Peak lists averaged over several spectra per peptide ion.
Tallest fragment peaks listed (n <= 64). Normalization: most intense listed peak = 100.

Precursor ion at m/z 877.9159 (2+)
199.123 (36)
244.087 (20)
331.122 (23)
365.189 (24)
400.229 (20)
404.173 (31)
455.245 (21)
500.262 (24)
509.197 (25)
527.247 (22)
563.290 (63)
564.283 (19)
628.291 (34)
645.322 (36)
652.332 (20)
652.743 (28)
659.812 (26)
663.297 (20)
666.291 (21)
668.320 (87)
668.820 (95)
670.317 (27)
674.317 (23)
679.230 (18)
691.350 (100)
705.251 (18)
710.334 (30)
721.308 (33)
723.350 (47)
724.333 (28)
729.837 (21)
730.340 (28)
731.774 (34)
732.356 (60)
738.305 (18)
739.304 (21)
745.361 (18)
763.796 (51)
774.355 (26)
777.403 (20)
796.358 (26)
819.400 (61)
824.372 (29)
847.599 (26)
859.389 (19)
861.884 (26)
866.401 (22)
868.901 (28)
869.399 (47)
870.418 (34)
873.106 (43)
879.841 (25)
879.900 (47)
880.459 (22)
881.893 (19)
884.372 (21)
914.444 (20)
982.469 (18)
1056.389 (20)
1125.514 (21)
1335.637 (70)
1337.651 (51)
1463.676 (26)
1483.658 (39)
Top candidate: YQQPQQYQQYQPR
Confidence in the match: secure
Molecular formula: C78H111N23O24
Calculated monoisotopic mass: 1753.8172 Da
Matched intensity: 37%
Fragment matches:
691.350,y5
668.820,y10 2+ iso1
668.320,y10 2+
1335.637,y10
563.290,y4
819.400,y6
732.356,y11 2+
869.399,prec-NH3 2+
1483.658,b11
868.901,prec-H2O 2+
1463.676,y11
659.812,y10-NH3 2+
674.317,y5-NH3
400.229,y3
982.469,y7

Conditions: This sample is of Zea mays origin. Ion dissociation was performed by CID.